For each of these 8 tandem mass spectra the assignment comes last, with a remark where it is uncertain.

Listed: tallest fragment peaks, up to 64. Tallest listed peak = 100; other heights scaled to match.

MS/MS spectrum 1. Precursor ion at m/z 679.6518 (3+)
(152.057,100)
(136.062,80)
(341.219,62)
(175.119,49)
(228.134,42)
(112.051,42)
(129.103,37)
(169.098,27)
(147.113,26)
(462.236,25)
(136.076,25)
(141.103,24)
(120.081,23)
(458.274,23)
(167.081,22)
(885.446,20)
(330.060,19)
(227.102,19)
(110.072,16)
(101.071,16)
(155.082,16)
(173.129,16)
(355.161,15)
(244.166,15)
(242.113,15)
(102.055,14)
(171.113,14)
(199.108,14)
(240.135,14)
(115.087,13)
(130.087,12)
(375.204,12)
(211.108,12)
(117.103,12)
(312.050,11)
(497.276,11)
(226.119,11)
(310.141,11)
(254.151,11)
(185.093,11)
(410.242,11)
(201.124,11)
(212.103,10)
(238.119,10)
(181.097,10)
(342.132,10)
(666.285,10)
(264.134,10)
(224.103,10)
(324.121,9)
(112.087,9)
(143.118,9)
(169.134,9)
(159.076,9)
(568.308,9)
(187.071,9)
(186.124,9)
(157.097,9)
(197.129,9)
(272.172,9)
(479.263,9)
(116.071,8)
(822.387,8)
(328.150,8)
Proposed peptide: VQFAPETSPAADGVASS[Phospho]PPK via the M+1 peak (0.80) or VQFAPETSPAADGVAS[Phospho]SPPK via the M+1 peak (0.10)
The fragments leave the site open.
Protein match: LIM domain-containing protein (NCU09812, Q7SDI9)
Measured neutral mass: 2035.934 Da (M+1 peak)
Peak assignments (top candidate):
mz,ion
147.11,y(1)
244.17,y(2)
341.22,y(3)
171.11,y(3)++
666.29,y(6)
228.13,b(2)
375.20,b(3)
129.10,y(1)-H2O
130.09,y(1)-NH3
410.24,y(4)-H3PO4
497.28,y(5)-H3PO4
568.31,y(6)-H3PO4
211.11,b(2)-NH3
240.14,int PAA
310.14,int PET-H2O
328.15,int PET
355.16,int PAAD
101.07,imm Q
102.06,imm E
120.08,imm F

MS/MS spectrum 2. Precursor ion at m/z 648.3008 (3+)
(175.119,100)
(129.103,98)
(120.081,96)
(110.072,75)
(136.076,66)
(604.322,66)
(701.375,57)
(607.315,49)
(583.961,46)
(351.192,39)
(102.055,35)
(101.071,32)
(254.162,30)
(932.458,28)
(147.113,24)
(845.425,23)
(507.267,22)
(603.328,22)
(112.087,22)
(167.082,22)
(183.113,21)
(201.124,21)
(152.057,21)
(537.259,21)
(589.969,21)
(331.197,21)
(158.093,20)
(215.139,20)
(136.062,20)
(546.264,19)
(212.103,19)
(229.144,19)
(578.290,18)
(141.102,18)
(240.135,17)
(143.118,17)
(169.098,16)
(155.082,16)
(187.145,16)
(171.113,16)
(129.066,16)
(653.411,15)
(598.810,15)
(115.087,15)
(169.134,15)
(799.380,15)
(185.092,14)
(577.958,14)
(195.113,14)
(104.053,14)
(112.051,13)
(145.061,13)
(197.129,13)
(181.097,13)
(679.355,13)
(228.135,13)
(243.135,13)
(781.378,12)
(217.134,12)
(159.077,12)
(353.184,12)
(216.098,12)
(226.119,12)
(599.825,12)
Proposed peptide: HS[Phospho]ISFTSGLSGSPPGAGFR via the M+1 peak (0.40) or HSIS[Phospho]FTSGLSGSPPGAGFR via the M+1 peak (0.25) or HSISFT[Phospho]SGLSGSPPGAGFR via the M+1 peak (0.10) or HSISFTS[Phospho]GLSGSPPGAGFR via the M+1 peak (0.10)
The fragments leave the site open.
Protein match: Uncharacterized protein (NCU02526, Q7SHT7)
Measured neutral mass: 1941.881 Da (M+1 peak)
Peak assignments (top candidate):
mz,ion
175.12,y(1)
507.27,y(5)
604.32,y(6)
701.38,y(7)
351.19,y(7)++
845.43,y(9)
932.46,y(10)
158.09,y(1)-NH3
799.38,b(8)-H3PO4
226.12,int PGA
110.07,imm H
112.09,imm R-NH3
120.08,imm F

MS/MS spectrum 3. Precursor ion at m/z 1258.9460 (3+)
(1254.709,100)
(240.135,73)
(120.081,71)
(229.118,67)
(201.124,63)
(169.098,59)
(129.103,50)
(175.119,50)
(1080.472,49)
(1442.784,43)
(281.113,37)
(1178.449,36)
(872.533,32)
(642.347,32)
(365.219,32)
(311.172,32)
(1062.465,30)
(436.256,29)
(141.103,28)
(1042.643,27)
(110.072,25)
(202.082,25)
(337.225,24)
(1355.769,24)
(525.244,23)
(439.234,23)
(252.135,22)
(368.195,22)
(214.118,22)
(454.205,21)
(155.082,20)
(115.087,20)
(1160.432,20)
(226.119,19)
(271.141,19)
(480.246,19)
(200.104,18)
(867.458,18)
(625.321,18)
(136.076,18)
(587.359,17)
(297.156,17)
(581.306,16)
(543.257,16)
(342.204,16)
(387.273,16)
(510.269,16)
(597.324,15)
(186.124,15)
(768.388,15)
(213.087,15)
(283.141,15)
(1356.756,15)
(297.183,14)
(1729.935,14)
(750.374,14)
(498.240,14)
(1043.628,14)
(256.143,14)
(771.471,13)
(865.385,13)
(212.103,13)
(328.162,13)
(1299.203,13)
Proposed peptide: TASNS[Phospho]VDHASQPPGIASSSAVSSLSTPDAVTALAEVLR via the M+1 peak (0.45) or T[Phospho]ASNSVDHASQPPGIASSSAVSSLSTPDAVTALAEVLR via the M+1 peak (0.25) or TAS[Phospho]NSVDHASQPPGIASSSAVSSLSTPDAVTALAEVLR via the M+1 peak (0.20)
The fragments leave the site open.
Protein match: Myb/SANT-like domain-containing protein (NCU04954, Q7S3R3)
Measured neutral mass: 3773.816 Da (M+1 peak)
Peak assignments (top candidate):
mz,ion
175.12,y(1)
387.27,y(3)
587.36,y(5)
771.47,y(7)
872.53,y(8)
1042.64,y(10)
1254.71,y(12)
1355.77,y(13)
1442.78,y(14)
1729.94,y(17)
1178.45,b(11)
342.20,y(6)-NH3++
155.08,b(2)-H2O
865.39,b(9)-H3PO4
1080.47,b(11)-H3PO4
1160.43,b(11)-H2O
252.14,int PPG
365.22,int PPGI
436.26,int PPGIA
110.07,imm H

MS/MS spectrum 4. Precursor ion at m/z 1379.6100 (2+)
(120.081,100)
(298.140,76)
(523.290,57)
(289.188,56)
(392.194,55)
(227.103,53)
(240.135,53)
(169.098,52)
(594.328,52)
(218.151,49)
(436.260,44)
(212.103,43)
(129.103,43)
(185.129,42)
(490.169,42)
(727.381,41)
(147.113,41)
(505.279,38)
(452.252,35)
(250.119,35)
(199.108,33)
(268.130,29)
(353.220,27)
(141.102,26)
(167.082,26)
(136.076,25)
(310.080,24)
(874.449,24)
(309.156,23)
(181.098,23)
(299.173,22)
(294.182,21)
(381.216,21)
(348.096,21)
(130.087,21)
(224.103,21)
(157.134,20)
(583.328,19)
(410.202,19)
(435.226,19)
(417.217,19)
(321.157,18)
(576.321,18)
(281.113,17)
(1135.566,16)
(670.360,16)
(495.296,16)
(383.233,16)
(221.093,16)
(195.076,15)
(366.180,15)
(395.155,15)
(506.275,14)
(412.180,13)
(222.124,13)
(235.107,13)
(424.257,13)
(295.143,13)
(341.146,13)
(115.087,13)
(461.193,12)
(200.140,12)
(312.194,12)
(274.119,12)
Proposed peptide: AAS[Phospho]PTLAGSNLDEGGSNGGFFGSFFAAK via the M+1 peak (0.95)
Elemental formula: C119H174N31O43P
Protein match: Vacuolar protein sorting-associated protein 1 (NCU04100, Q7S7H9)
Measured neutral mass: 2757.205 Da (M+1 peak)
Residues whose order the peaks leave open: A1-S3, P4-N17, G18-F20
Peak assignments:
mz,ion
147.11,y(1)
218.15,y(2)
289.19,y(3)
436.26,y(4)
583.33,y(5)
670.36,y(6)
727.38,y(7)
874.45,y(8)
1135.57,y(11)
310.08,b(3)
129.10,y(1)-H2O
130.09,y(1)-NH3
200.14,y(2)-H2O
212.10,b(3)-H3PO4
309.16,b(4)-H3PO4
410.20,b(5)-H3PO4
490.17,b(5)-H2O
523.29,b(6)-H3PO4
594.33,b(7)-H3PO4
115.09,a(2)
294.18,int PTL-H2O
312.19,int PTL
366.18,int FFA
383.23,int PTLA
120.08,imm F

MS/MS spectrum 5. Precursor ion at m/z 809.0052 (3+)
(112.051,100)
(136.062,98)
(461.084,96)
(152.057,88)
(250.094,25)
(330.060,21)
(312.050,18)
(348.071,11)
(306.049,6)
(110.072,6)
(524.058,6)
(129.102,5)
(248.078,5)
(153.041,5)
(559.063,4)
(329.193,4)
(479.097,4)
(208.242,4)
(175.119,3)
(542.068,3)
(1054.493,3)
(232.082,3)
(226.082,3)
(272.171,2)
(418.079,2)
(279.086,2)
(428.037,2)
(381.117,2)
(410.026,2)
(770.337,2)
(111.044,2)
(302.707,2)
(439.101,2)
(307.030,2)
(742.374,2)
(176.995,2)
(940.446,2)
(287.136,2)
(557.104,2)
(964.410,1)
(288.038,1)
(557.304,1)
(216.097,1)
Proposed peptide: QSALHC[Carbamidomethyl]TC[Carbamidomethyl]DKANS[Phospho]ENAVEGPR via the M+1 peak (0.80) or QSALHC[Carbamidomethyl]TC[Carbamidomethyl]DKAN[Deamidated]S[Phospho]ENAVEGPR (0.05)
A deamidated peptide is hard to tell from a heavier isotope of the unmodified one.
Protein match: Copper resistance protein Crd2 (NCU05512, Q7S6S7)
Measured neutral mass: 2423.994 Da (M+1 peak)
Peak assignments (top candidate):
mz,ion
175.12,y(1)
272.17,y(2)
329.19,y(3)
557.30,y(5)
742.37,y(7)
216.10,b(2)
287.14,b(3)
940.45,y(9)-H3PO4
1054.49,y(10)-H3PO4
110.07,imm H

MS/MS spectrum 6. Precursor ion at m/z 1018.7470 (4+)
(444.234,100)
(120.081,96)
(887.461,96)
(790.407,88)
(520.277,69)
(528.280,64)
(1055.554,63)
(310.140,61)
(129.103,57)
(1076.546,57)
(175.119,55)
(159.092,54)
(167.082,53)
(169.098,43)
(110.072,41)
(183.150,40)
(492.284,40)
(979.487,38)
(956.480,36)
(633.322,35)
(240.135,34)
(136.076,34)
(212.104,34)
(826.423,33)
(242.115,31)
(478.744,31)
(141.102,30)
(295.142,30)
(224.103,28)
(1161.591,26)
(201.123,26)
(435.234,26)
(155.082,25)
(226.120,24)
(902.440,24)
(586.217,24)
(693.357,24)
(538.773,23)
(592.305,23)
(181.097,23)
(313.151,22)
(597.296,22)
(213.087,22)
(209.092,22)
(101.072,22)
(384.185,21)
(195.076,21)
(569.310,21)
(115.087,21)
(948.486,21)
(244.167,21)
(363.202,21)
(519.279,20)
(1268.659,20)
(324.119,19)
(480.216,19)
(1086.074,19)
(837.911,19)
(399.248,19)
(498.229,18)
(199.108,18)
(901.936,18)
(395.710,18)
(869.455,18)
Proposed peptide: AGRPHNPFAQPTVWDQPPDPIPGSAAGGVVS[Phospho]PPTGTASTR via the M+1 peak (0.90)
Elemental formula: C176H269N52O58P
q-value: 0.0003
Protein match: UBX domain-containing protein 7 (NCU00771, Q7SFV8)
Measured neutral mass: 4070.959 Da (M+1 peak)
Residues whose order the peaks leave open: A1-H5, P7-A9, P11-D15, P17-I21, P22-A26, G27-S31, G35-A37, S38-T39
Peak assignments:
mz,ion
175.12,y(1)
363.20,y(3)
592.31,y(6)
693.36,y(7)
790.41,y(8)
395.71,y(8)++
887.46,y(9)
444.23,y(9)++
519.28,b(5)
633.32,b(6)
948.49,b(9)
1076.55,b(10)
538.77,b(10)++
837.91,b(15)++
901.94,b(16)++
1161.59,b(21)++
902.44,b(26)+++
869.46,y(9)-H2O
435.23,y(9)-H2O++
956.48,y(10)-H3PO4
478.74,y(10)-H3PO4++
1055.55,y(11)-H3PO4
528.28,y(11)-H3PO4++
1268.66,y(14)-H3PO4
826.42,y(19)-H3PO4++
1086.07,y(24)-H3PO4++
101.07,a(2)
155.08,int PG
181.10,int PT-H2O
199.11,int PT
201.12,int TV
212.10,int NP
213.09,int PD
224.10,int PGS-H2O
226.12,int QP
242.12,int PGS
310.14,int PPD
313.15,int PGSA
520.28,int PPDPI
110.07,imm H
120.08,imm F
159.09,imm W

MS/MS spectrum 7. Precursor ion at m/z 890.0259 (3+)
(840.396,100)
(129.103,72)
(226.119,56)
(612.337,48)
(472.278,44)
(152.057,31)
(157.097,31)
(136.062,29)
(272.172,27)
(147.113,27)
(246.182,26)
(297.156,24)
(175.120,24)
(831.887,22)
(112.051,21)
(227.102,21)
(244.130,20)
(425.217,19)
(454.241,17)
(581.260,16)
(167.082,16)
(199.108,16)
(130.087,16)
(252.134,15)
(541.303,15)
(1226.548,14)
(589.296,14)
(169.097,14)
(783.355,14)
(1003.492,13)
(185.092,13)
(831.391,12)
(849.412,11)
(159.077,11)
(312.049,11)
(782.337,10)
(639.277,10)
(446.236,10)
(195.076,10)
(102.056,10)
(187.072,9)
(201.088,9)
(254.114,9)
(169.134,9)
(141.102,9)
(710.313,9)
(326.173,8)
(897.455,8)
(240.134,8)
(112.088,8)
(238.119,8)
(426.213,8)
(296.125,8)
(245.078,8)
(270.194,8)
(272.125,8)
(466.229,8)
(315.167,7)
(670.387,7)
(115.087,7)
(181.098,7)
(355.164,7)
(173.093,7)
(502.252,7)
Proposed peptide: GVSAPSSTTGVDADDDES[Phospho]SVAS[Phospho]PEVK via the M+1 peak (0.55) or GVSAPSSTTGVDADDDESS[Phospho]VAS[Phospho]PEVK via the M+1 peak (0.20)
The fragments leave the site open.
Measured neutral mass: 2667.056 Da (M+1 peak)
Peak assignments (top candidate):
mz,ion
147.11,y(1)
246.18,y(2)
472.28,y(4)
639.28,y(5)
710.31,y(6)
157.10,b(2)
244.13,b(3)
315.17,b(4)
130.09,y(1)-NH3
541.30,y(5)-H3PO4
612.34,y(6)-H3PO4
226.12,b(3)-H2O
297.16,b(4)-H2O
129.10,a(2)
254.11,int PSS-H2O
272.13,int PSS
326.17,int PEV
102.06,imm E

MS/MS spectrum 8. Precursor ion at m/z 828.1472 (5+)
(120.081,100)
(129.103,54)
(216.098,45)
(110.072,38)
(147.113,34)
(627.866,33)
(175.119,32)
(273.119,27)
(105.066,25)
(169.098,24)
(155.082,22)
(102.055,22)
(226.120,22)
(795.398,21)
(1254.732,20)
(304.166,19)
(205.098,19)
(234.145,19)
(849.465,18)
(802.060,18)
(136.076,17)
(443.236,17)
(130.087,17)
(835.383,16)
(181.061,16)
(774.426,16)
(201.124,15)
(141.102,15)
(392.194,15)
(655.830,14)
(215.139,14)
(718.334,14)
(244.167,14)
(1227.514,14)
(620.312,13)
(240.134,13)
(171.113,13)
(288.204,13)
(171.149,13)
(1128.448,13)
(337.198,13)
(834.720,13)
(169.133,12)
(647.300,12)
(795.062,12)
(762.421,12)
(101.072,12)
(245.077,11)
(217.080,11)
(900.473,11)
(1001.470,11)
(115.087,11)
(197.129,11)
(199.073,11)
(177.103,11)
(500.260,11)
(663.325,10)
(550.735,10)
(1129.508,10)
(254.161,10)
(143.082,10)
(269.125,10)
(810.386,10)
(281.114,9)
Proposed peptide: SQGFVVDEDDDNNT[Phospho]PGNATHSQLHS[Phospho]PVINSHYSHTR via the M+1 peak (0.15) or SQGFVVDEDDDNN[Deamidated]T[Phospho]PGNAT[Phospho]HSQLHSPVINSHYSHTR (0.05) or SQGFVVDEDDDNNT[Phospho]PGNATHS[Phospho]QLHSPVINSHYSHTR via the M+1 peak (0.05) or SQGFVVDEDDDN[Deamidated]NT[Phospho]PGNAT[Phospho]HSQLHSPVINSHYSHTR (0.05)
Measured neutral mass: 4135.700 Da (M+1 peak)
Peak assignments (top candidate):
mz,ion
175.12,y(1)
500.26,y(4)
663.33,y(5)
1001.47,y(8)
655.83,y(11)++
216.10,b(2)
273.12,b(3)
199.07,b(2)-NH3
269.13,int PGN
304.17,int GFV
101.07,imm Q
102.06,imm E
110.07,imm H
120.08,imm F
136.08,imm Y

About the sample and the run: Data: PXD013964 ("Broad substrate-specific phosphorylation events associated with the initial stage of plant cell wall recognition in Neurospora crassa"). Organism(s): Neurospora crassa. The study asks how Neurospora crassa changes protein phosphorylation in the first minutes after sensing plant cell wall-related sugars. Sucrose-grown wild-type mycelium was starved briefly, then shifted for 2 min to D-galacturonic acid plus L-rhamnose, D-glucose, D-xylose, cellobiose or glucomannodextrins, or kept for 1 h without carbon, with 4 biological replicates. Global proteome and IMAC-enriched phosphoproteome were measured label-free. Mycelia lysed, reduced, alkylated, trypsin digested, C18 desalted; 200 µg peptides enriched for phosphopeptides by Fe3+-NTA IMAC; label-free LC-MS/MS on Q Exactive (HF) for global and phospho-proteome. For digestion, trypsin was used.